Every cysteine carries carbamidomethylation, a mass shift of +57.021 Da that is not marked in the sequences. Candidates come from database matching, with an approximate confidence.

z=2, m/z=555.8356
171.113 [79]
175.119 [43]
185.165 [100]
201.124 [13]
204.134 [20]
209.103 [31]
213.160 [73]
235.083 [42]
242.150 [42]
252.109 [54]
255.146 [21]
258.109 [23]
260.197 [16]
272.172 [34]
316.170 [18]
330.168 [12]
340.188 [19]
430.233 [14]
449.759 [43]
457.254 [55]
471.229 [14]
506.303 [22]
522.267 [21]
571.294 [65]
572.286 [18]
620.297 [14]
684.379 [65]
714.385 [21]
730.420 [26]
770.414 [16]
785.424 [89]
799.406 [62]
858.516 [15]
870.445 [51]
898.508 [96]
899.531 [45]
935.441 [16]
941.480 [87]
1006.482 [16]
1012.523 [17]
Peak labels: a2 at 185.165; y2 at 204.134; b2 at 213.160; y4 at 430.233; y8²⁺ at 449.759; y9²⁺ at 506.303; y6 at 714.385; y7 at 785.424; y8 at 898.508
Peptide candidates:
#1 VLLAQRPEGK [very strong]
Mods: none; Chemical formula: C49H87N15O14; Precursor error: +0.9 ppm; Matched intensity: 31%; Bonds covered: 6 of 9; Source protein: 8-oxo-dGTP diphosphatase (mutT, Q5LWL5); Location: 18-27; Residues whose order the peaks leave open: Q5-R6, P7-E8, G9-K10
Likely also present: VAAADLNGQPR [z=2] - b2 at 171.113; y1 at 175.119; b3 at 242.150; y2 at 272.172; y4 at 457.254; y5 at 571.294; y6 at 684.379; y7 at 799.406; y8 at 870.445; y9 at 941.480; y10 at 1012.523

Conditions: The study's record names Alteromonas macleodii and Ruegeria pomeroyi DSS-3. The enzyme used for digestion was trypsin. Measurements were performed with Orbitrap Fusion as the instrument.